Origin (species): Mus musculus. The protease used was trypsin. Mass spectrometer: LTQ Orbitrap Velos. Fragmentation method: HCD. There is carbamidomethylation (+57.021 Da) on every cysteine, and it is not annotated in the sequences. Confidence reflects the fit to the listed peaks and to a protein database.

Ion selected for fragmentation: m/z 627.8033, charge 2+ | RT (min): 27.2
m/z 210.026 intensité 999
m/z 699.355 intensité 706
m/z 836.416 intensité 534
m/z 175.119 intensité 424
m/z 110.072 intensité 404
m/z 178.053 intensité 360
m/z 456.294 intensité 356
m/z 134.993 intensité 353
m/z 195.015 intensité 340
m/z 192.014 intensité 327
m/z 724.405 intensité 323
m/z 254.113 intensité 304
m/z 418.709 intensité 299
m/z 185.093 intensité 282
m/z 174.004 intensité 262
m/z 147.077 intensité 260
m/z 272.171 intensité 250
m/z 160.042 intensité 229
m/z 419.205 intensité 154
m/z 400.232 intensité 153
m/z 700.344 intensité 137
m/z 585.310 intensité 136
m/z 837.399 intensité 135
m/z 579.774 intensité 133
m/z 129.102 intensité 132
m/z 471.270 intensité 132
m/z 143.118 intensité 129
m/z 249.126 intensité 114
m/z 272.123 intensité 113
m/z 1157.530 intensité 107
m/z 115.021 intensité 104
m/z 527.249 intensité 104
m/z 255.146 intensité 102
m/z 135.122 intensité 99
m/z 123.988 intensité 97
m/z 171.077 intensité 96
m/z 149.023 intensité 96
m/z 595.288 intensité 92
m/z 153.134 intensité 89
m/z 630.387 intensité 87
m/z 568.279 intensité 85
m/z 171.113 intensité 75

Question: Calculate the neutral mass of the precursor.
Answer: By the relation M = (m/z − 1.00728) × 2, M is 1253.592 Da.

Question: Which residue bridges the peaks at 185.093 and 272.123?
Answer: The peaks are 87.030 apart, matching serine (S) with residue mass 87.032.

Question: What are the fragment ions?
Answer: 175.12 y(1) +R, 272.17 y(2) +P, 400.23 y(3) +Q, 471.27 y(4) +A, 585.31 y(5) +N, 699.36 y(6) +N, 836.42 y(7) +H, 418.71 y(7)++, 1157.53 y(10) +SSF, 185.09 b(2) +PS, 272.12 b(3) +S, 255.15 y(2)-NH3, 568.28 y(5)-NH3, 527.25 y(9)-NH3++, 254.11 b(3)-H2O, 110.07 H immonium

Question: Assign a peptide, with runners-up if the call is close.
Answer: PSSFHNNAQPR
How sure: 99%

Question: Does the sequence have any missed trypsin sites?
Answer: No missed sites.

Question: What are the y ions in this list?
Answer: y1, y2, y3, y4, y5, y6, y7 and y10.

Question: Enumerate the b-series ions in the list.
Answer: b2 and b3.